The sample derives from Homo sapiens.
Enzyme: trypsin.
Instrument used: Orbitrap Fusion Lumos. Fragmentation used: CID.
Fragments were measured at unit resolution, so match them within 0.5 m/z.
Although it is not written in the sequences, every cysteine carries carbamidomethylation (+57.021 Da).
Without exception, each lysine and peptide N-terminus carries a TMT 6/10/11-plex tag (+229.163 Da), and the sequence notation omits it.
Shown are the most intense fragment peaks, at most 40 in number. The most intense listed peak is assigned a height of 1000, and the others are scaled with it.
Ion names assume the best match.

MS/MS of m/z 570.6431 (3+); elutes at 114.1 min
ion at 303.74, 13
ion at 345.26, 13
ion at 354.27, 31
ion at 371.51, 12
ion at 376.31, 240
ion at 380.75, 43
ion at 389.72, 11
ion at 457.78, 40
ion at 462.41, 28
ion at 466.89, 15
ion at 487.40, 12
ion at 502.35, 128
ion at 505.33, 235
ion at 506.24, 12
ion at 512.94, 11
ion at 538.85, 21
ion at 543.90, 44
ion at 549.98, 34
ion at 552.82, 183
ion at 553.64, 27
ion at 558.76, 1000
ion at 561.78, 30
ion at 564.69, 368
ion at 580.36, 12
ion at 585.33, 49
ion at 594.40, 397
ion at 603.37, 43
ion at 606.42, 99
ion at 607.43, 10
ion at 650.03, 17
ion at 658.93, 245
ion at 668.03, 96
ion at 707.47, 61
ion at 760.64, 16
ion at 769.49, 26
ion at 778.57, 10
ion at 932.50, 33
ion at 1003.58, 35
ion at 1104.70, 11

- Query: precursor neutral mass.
  It is 1708.907 Da, since (m/z − 1.00728) × 3 gives that value.

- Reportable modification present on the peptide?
  No, none.

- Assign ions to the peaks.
  376.31 = y1; 505.33 = y2; 606.42 = y3; 707.47 = y4; 354.27 = y4++; 778.57 = y5; 769.49 = b5; 932.50 = b6; 1003.58 = b7; 502.35 = b7++; 552.82 = b8++; 603.37 = b9++; 668.03 = b10++; 380.75 = y5-H2O++; 462.41 = y6-H2O++; 457.78 = b6-H2O++; 543.90 = b8-H2O++; 594.40 = b9-H2O++; 658.93 = b10-H2O++ or y10-NH3++; 564.69 = precursor-H2O+++; 506.24 = y2 iso1; 607.43 = y3 iso1

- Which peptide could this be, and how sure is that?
  #1 FGSFTYATTEK, 99%

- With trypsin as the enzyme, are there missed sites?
  It has none.

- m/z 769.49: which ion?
  The annotation at m/z 769.49 is b5, which stands for the first 5 residues (FGSFT), charge 1+.